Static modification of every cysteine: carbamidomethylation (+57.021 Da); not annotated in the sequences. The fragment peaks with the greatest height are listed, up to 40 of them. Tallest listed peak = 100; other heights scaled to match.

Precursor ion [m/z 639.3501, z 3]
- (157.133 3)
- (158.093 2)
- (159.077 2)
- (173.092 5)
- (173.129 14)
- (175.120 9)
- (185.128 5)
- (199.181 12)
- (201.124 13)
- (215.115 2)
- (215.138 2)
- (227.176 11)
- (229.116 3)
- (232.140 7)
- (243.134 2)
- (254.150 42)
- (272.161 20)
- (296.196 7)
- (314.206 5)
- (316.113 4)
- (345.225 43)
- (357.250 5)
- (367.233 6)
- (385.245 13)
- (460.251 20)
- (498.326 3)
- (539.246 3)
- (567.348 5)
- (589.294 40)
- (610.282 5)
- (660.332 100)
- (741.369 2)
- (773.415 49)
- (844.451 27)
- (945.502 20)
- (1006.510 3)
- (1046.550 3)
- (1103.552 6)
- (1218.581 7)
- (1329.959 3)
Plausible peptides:
* ASILLSLDGTTAIAEDIGR (99%)
PTMs: none
Elemental formula: C82H142N22O30
Monoisotopic mass: 1915.0262 Da
Precursor error: +1.2 ppm
Cleavages seen: 14 of 18
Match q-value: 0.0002
Protein's organism: Verticillium dahliae
Residues the ladder does not order: A1-S2, S6-G9
Peak annotations: 157.13 is int(AI-CO), 158.09 is y1-NH3, 159.08 is b2, 173.09 is int(TA), 173.13 is int(SI-CO), 175.12 is y1, 185.13 is int(AI), 199.18 is int(IL-CO), 201.12 is int(SI), 215.12 is y2-NH3, 227.18 is int(IL), 229.12 is int(LD), 232.14 is y2, 254.15 is b3-H2O, 272.16 is b3, 296.20 is int(SIL-H2O), 314.21 is int(SIL), 316.11 is int(AED), 345.23 is y3, 357.25 is a4, 367.23 is b4-H2O, 385.25 is b4, 460.25 is y4, 498.33 is b5, 567.35 is b6-H2O, 589.29 is y5, 660.33 is y6, 773.42 is y7, 844.45 is y8, 945.50 is y9, 1046.55 is y10

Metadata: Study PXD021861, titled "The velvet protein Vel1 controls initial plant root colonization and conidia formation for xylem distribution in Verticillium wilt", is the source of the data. The sample was sourced from Verticillium dahliae JR2. Proteins were subjected to digestion with trypsin. Instrument of acquisition: Q Exactive HF. Multiply charged fragments may be listed at their singly charged m/z, since the data were charge-deconvoluted.